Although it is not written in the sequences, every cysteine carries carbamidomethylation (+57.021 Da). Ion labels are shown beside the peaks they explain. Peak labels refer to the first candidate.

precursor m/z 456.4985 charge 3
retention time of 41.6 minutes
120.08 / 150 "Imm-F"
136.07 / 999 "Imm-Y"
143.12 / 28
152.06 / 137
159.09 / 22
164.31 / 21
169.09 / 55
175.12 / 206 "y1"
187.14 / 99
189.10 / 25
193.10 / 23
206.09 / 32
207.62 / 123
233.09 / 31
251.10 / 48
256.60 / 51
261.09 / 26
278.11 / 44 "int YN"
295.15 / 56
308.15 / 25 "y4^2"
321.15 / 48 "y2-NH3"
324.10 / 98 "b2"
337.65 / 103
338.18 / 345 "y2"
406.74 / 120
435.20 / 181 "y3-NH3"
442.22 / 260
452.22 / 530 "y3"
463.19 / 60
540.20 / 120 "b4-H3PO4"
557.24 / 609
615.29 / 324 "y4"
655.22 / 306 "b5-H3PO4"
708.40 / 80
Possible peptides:
1. S(ph)RS(ph)FDYNYR (99%)
Chemical formula: C53H76N16O23P2
Precursor error: -0.6 ppm
Explained intensity: 63%
Backbone bonds with an ion: 5 of 8
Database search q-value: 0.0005
Protein's organism: Homo sapiens
Order not fixed by the main ion series: S1-R2, S3-D5

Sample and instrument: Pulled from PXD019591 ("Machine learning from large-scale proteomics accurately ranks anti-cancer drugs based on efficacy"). Sample species: Homo sapiens. The digestion used trypsin. MS/MS acquired on Q Exactive Plus.